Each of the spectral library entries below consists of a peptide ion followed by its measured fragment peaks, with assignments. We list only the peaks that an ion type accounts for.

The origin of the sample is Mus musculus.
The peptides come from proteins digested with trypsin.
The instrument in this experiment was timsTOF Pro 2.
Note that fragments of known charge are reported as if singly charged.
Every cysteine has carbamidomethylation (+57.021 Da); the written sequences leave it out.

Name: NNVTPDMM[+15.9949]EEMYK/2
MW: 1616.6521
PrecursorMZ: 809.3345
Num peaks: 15
212.066 4 b2-NH3+
229.091 24 b2+
300.165 5 a3+
310.173 4 y2+
311.130 8 b3-NH3+
328.159 68 b3+
411.196 9 b4-H2O+
412.182 22 b4-NH3+
429.207 100 b4+
570.255 4 y4+
752.303 4 y12++
846.329 6 y6+
1189.454 93 y9+
1290.501 37 y10+
1389.579 3 y11+
Reliability: 95%